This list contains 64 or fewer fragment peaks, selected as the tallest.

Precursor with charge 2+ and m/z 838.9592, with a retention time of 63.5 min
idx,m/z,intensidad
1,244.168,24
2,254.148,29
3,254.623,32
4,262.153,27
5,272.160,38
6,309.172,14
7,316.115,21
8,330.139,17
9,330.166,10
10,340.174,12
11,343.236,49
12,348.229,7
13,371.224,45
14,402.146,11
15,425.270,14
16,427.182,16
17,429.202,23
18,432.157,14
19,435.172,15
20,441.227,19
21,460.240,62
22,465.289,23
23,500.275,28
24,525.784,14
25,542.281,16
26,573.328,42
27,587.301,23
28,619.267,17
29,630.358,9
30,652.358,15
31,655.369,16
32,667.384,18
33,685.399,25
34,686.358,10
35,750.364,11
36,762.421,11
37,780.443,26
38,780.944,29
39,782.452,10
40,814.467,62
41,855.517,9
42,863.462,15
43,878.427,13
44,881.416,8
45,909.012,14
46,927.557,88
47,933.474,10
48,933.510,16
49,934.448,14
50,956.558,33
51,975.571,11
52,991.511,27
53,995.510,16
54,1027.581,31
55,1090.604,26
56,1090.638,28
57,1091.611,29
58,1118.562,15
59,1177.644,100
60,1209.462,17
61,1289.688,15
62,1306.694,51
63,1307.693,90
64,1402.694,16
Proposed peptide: LSAVESYLQLISEPK
Assignment confidence: secure
Modifications: none | Chemical formula: C76H125N17O25 | Cleavages seen: 10 of 14
Matched peaks: {"244.168": "y2", "254.148": "b3-H2O", "272.160": "b3", "330.166": "internal ISE", "343.236": "a4", "371.224": "b4", "460.240": "y4", "500.275": "b5", "573.328": "y5", "587.301": "b6", "750.364": "b7", "814.467": "y7", "863.462": "b8", "927.557": "y8", "991.511": "b9", "1090.604": "y9", "1091.611": "y9 isotope", "1177.644": "y10", "1306.694": "y11"}

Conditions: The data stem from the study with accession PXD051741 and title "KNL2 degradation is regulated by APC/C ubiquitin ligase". The specimen is from Arabidopsis thaliana. Experimental condition: extract: IgG bead affinity purification, in-gel tryptic digest. Cleaved with trypsin. Spectrometer: maXis.